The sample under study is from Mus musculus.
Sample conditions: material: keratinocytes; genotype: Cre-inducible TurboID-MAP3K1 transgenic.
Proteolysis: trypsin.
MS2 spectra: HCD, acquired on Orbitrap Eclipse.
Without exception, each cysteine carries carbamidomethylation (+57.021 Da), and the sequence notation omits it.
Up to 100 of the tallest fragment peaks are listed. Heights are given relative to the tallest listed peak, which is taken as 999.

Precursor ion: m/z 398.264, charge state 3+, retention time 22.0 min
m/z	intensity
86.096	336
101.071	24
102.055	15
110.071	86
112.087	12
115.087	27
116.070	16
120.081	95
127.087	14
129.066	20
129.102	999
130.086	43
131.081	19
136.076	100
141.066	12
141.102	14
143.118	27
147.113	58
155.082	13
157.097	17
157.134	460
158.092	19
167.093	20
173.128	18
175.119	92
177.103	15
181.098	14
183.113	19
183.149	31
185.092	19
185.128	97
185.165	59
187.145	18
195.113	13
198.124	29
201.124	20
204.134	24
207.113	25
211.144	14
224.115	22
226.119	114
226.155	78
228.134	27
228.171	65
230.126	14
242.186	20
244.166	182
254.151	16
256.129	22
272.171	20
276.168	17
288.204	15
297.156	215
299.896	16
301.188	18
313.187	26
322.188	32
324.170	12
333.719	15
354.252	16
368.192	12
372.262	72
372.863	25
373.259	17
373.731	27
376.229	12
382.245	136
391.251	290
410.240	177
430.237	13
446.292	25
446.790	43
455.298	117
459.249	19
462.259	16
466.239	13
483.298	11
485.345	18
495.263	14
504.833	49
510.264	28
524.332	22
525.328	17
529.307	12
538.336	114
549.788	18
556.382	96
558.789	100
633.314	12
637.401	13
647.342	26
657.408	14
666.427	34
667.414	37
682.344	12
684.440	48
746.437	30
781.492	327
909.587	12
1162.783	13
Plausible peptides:
1. ALVKPQAIKPK (99%)
Elemental formula: C56H101N15O13
Theoretical neutral mass: 1191.7703 Da
Bond coverage: 9 of 10
Matched peaks:
* 129.102 = y(1)-H2O
* 157.134 = a(2)
* 86.096 = imm(L/I)
* 781.492 = y(7)
* 391.251 = y(7)++
* 297.156 = internal PQA
* 244.166 = y(2)
* 410.240 = internal PQAI
* 455.298 = y(8)++
* 538.336 = internal PQAIK
* 185.128 = b(2)
* 556.382 = y(5)
* 226.155 = y(2)-H2O
* 372.262 = y(3)
* 147.113 = y(1)
* 504.833 = y(9)++
* 684.440 = y(6)
* 130.086 = y(1)-NH3
* 667.414 = y(6)-NH3
* 313.187 = internal QAI
* 101.071 = imm(Q)
* 485.345 = y(4)
* 354.252 = y(3)-H2O
* 637.401 = b(6)
* 909.587 = y(8)